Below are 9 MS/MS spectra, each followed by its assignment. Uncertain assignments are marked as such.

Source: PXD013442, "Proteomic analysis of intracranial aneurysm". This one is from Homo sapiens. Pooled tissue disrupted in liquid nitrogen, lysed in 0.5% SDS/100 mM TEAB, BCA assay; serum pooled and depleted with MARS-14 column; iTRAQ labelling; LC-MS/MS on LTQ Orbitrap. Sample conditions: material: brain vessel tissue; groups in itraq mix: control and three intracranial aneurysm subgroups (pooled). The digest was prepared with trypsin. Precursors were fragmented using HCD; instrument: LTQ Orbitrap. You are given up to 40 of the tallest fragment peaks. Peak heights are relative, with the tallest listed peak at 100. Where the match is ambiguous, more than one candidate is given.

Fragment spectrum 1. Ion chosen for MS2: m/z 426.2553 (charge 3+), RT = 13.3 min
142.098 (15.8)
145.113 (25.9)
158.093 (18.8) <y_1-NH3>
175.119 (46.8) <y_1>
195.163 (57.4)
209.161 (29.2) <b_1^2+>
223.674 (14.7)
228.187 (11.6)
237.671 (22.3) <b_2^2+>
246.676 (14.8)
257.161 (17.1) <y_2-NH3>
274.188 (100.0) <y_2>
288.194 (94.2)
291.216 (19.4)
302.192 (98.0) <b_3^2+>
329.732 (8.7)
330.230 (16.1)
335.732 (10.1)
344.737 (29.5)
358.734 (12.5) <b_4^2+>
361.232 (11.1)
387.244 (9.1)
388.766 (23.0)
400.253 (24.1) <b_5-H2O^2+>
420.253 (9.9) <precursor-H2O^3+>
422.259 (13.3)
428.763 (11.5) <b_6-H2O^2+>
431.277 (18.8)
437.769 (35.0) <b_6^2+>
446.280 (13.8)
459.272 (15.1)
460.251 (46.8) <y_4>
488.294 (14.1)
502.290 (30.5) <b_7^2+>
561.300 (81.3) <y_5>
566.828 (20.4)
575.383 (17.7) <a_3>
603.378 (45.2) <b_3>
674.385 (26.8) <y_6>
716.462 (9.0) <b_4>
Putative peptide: (itraq4)-K(itraq4)GEITGEVR
Confidence: about even
Alternatives: (itraq4)-K(itraq4)GELTGEVR [about even]
The I/L forms fit the peaks equally well.
Neutral mass: 1275.744 Da

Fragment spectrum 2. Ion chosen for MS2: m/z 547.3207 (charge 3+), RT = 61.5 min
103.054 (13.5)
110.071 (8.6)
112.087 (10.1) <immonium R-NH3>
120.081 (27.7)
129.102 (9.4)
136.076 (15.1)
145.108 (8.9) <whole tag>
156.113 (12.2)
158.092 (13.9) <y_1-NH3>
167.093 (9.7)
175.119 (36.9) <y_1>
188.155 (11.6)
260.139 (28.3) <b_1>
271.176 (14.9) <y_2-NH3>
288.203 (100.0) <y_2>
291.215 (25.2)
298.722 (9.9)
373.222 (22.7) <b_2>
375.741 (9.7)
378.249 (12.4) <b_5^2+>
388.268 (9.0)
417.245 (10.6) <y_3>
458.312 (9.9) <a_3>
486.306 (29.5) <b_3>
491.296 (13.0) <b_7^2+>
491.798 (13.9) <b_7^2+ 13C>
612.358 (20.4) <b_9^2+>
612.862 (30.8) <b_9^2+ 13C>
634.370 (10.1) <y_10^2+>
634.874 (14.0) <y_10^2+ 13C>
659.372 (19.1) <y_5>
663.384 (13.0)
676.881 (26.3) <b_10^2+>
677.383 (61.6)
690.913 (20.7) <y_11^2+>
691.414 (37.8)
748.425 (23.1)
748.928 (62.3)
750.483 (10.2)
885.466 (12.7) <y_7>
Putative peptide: (itraq4)-DILLRPELEELR
Confidence: almost certain
Alternatives: none
Calculated monoisotopic mass: 1638.9427 Da; Neutral mass: 1638.940 Da; Residues the ladder does not order: L4-R5, P6-E7, L8-E9

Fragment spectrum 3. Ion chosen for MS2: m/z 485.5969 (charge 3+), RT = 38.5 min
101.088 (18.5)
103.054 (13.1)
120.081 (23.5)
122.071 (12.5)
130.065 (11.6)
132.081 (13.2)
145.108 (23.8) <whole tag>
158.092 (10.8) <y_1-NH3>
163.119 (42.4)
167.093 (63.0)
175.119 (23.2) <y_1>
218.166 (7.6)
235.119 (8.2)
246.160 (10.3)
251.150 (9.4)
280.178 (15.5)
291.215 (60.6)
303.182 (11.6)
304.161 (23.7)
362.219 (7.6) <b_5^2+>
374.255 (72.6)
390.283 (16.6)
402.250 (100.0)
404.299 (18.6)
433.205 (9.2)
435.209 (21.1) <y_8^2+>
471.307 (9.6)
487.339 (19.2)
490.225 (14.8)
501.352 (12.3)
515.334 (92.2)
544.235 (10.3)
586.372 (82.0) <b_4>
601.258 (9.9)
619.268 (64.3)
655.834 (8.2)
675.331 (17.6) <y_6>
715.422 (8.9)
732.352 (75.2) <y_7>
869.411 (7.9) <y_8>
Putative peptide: (itraq4)-LLQSHGADTNVR
Confidence: highly likely
Alternatives: none
Calculated monoisotopic mass: 1453.7759 Da; Neutral mass: 1453.769 Da; Residues the ladder does not order: L1-S4, A7-V11

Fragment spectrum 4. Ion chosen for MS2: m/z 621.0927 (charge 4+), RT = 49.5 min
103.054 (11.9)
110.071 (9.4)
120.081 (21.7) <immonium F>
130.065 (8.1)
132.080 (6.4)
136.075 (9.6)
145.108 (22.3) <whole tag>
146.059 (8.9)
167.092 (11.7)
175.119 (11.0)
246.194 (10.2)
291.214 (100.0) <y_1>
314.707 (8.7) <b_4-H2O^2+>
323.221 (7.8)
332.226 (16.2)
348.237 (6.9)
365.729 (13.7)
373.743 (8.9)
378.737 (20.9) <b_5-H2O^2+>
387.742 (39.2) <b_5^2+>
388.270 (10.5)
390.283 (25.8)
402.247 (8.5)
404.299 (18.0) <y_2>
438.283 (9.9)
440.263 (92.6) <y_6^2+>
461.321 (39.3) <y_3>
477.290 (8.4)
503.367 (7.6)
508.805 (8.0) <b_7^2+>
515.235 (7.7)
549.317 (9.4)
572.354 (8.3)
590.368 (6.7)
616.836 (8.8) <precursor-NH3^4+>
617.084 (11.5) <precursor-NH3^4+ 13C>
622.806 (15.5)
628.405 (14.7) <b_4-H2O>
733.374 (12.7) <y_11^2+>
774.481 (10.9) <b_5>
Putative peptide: (itraq4)-K(itraq4)AGTQIENIDEDFRDGLK(itraq4)
Confidence: highly likely
Alternatives: none
Calculated monoisotopic mass: 2480.3236 Da; Neutral mass: 2480.342 Da; Residues the ladder does not order: K1-Q5, I6-E7, N8-D12, F13-D15

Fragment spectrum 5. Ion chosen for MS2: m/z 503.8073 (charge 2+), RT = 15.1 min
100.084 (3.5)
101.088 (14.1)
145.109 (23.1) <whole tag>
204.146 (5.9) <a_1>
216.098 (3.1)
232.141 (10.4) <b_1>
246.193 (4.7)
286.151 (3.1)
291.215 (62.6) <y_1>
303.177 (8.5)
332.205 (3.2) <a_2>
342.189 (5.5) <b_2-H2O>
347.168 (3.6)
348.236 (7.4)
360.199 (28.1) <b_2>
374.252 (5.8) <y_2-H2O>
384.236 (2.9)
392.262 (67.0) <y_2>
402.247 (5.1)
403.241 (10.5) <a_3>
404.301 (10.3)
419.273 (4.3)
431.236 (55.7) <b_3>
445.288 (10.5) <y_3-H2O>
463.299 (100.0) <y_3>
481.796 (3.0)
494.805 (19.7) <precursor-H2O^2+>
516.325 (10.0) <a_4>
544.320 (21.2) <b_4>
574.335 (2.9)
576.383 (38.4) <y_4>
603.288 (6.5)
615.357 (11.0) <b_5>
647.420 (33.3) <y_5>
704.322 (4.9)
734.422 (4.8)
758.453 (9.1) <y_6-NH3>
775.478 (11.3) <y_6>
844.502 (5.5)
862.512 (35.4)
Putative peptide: (itraq4)-SQAIATK(itraq4)
Confidence: almost certain
Alternatives: none
Calculated monoisotopic mass: 1005.6062 Da; Neutral mass: 1005.600 Da; Residues the ladder does not order: none

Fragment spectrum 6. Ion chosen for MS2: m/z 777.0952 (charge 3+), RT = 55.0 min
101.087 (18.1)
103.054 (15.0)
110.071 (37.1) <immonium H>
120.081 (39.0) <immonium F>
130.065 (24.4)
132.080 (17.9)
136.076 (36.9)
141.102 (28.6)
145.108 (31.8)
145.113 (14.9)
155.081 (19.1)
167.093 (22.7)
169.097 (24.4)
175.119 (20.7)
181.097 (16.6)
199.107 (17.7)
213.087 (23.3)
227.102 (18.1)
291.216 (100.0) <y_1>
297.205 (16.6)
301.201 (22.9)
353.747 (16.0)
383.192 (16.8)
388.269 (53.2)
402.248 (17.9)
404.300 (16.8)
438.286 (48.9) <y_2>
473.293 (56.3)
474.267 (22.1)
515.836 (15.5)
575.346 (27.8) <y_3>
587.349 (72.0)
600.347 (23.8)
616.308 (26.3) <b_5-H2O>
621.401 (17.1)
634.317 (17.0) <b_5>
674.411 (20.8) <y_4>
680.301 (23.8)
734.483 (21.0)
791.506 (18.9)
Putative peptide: (itraq4)-ATSETLAADPTPAATIVHFK(itraq4)
Confidence: highly likely
Alternatives: none
Calculated monoisotopic mass: 2328.2569 Da; Neutral mass: 2328.264 Da; Residues the ladder does not order: A1-T5, L6-I16

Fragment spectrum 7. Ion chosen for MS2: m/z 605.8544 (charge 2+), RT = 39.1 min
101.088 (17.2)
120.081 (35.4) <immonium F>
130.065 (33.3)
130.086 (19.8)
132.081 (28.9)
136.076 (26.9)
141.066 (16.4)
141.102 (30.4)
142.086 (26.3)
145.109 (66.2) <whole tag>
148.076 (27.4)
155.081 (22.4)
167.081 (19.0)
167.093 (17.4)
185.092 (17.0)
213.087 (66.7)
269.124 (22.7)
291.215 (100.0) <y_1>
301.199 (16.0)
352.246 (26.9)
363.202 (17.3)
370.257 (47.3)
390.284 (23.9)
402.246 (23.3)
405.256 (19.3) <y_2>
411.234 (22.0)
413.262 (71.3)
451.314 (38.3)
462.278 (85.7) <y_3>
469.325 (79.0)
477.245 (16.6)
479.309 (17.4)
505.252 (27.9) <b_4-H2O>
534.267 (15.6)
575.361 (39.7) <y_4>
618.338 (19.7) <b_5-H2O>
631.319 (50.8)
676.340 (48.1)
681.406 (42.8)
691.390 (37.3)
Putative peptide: (itraq4)-FSGSILGNK(itraq4)
Confidence: about even
Alternatives: (itraq4)-FSGSLIGNK(itraq4) [about even]
The I/L forms fit the peaks equally well.
Neutral mass: 1209.694 Da

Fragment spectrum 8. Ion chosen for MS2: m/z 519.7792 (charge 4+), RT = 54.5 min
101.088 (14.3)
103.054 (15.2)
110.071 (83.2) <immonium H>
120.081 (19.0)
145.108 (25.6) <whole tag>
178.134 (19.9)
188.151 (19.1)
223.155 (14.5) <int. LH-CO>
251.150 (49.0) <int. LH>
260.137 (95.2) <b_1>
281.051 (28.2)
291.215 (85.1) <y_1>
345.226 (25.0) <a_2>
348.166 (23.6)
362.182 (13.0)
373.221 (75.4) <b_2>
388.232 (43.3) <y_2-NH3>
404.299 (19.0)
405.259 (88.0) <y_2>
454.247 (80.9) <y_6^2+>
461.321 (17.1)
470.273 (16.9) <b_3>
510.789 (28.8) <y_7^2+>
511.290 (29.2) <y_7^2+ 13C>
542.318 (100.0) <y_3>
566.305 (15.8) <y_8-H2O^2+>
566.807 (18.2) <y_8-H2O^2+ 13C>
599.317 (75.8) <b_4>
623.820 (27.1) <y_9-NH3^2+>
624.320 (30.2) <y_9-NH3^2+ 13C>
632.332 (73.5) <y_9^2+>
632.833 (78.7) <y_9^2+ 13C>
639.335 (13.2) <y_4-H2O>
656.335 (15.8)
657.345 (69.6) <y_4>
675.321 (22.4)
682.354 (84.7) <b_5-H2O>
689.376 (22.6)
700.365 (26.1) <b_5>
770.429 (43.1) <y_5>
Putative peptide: (itraq4)-DLPETLNELHLDHNK(itraq4)
Confidence: almost certain
Alternatives: none
Calculated monoisotopic mass: 2075.0891 Da; Neutral mass: 2075.088 Da; Residues the ladder does not order: N7-E8

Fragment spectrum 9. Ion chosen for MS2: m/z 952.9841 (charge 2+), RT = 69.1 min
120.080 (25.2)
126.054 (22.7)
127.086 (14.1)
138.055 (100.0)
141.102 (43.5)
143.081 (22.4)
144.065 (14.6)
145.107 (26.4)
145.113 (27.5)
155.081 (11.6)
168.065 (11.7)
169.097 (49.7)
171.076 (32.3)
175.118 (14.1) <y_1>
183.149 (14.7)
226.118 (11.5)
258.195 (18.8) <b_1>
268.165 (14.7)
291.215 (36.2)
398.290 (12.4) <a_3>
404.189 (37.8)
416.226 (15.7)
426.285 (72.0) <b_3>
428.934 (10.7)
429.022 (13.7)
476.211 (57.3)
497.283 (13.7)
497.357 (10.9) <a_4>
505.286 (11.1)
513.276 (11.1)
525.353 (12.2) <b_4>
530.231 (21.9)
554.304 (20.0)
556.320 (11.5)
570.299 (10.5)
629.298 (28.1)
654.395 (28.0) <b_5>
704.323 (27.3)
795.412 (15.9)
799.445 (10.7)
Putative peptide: (itraq4)-LPAVEPTDQAQYLC(cam)R
Confidence: highly likely
Alternatives: none
Calculated monoisotopic mass: 1903.9584 Da; Neutral mass: 1903.954 Da; Residues the ladder does not order: P2-A3, P6-C14